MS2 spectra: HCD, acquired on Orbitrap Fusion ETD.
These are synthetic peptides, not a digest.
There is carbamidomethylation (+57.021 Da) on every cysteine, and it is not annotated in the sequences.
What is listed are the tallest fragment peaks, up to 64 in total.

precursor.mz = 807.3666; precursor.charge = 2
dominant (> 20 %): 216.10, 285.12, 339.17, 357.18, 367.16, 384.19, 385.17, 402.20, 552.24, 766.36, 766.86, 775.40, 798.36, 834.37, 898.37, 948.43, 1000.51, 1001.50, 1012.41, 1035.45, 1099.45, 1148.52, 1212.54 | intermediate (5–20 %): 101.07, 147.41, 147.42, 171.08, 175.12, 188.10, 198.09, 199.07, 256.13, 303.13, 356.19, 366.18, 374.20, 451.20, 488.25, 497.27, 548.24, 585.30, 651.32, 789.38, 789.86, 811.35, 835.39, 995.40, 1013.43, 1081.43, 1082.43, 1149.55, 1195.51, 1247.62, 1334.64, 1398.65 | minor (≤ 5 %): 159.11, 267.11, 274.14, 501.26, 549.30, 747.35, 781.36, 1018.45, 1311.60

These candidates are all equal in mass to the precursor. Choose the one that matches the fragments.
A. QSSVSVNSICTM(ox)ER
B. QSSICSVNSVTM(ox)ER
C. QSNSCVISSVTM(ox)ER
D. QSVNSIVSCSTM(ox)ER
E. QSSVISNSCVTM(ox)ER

Choice E, QSSVISNSCVTM(ox)ER.

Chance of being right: 0.99
Peak annotations:
y1 175.12
y3 451.20
y4 552.24
y5 651.32
y6 811.35
y7 898.37
y8 1012.41
y9 1099.45
y10 1212.54
y11 1311.60
y12 1398.65
b2 216.10
b3 303.13
b4 402.20
y4-CH4SO 488.25
y6-CH4SO 747.35
y7-CH4SO 834.37
y8-CH4SO 948.43
y8-NH3 995.40
y9-CH4SO 1035.45
y9-H2O 1081.43
y9-NH3 1082.43
y10-CH4SO 1148.52
y10-NH3 1195.51
y11-CH4SO 1247.62
y12-CH4SO 1334.64
b2-H2O 198.09
b2-NH3 199.07
b3-H2O 285.12
b4-H2O 384.19
b4-NH3 385.17
b5-H2O 497.27
a1 101.07
a2 188.10
a4 374.20
prec-H2O^2+ 798.36
int. SSV-H2O 256.13
int. SSV 274.14
y7-CH4SO isotope 835.39
y8 isotope 1013.43